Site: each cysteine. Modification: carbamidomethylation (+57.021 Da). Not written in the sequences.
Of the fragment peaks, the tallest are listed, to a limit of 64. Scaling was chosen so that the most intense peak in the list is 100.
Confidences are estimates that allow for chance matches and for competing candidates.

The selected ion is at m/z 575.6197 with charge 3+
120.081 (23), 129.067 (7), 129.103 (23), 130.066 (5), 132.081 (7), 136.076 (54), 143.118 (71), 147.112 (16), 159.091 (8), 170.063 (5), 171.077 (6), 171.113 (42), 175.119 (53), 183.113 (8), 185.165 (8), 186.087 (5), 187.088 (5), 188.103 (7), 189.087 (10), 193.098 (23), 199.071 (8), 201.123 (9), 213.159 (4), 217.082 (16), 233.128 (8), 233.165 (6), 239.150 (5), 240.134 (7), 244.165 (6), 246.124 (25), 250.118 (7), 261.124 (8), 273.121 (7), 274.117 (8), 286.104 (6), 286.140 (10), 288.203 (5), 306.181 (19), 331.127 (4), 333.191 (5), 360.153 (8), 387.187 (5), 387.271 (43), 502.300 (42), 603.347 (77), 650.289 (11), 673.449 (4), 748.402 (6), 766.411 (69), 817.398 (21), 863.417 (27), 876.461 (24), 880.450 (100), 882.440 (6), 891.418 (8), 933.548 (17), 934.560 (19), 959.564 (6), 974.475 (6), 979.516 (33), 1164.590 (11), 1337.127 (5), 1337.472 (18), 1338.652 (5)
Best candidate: AVDTSSGQVNYTDLVR
Match probability: 99%
Lower-ranked matches: n/a
Mods: none; Elemental formula: C72H117N21O28; Share of listed intensity explained: 64%; Bonds covered: 11 of 15; Source protein: Calmodulin (BJF96_g8368, A0A2J8DTS5); Residues: 119-134; Organism: Verticillium dahliae; Measured neutral mass: 1723.837 Da
Marked peaks:
120.081 23 unassigned
129.067 7 unassigned
129.103 23 unassigned
130.066 5 unassigned
132.081 7 unassigned
136.076 54 immonium Y
143.118 71 a2
147.112 16 unassigned
159.091 8 unassigned
170.063 5 unassigned
171.077 6 int TS-H2O
171.113 42 b2
175.119 53 y1
183.113 8 unassigned
185.165 8 int LV-CO
186.087 5 int GQ
187.088 5 unassigned
188.103 7 unassigned
189.087 10 int TS
193.098 23 unassigned
199.071 8 int DT-H2O
201.123 9 unassigned
213.159 4 int LV
217.082 16 int DT
233.128 8 unassigned
233.165 6 unassigned
239.150 5 unassigned
240.134 7 unassigned
244.165 6 unassigned
246.124 25 unassigned
250.118 7 unassigned
261.124 8 unassigned
273.121 7 int SGQ
274.117 8 unassigned
286.104 6 unassigned
286.140 10 b3
288.203 5 unassigned
306.181 19 unassigned
331.127 4 unassigned
333.191 5 unassigned
360.153 8 int SSGQ
387.187 5 b4
387.271 43 y3
502.300 42 y4
603.347 77 y5
650.289 11 unassigned
673.449 4 unassigned
748.402 6 y6-H2O
766.411 69 y6
817.398 21 unassigned
863.417 27 y7-NH3
876.461 24 unassigned
880.450 100 y7
882.440 6 unassigned
891.418 8 unassigned
933.548 17 unassigned
934.560 19 unassigned
959.564 6 unassigned
974.475 6 unassigned
979.516 33 y8
1164.590 11 y10
1337.127 5 unassigned
1337.472 18 unassigned
1338.652 5 y12

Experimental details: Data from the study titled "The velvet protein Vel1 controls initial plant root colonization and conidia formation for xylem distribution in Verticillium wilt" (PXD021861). The biological source of the sample is Verticillium dahliae JR2. Conditions of this sample: strain: JR2; material: mycelium; medium: potato dextrose medium; time: 72 h growth; extract: GFP-Trap affinity pull-down. Protein cleavage by trypsin. Instrument | Q Exactive HF. Fragment peaks have been charge-reduced to 1+ wherever their charge could be determined.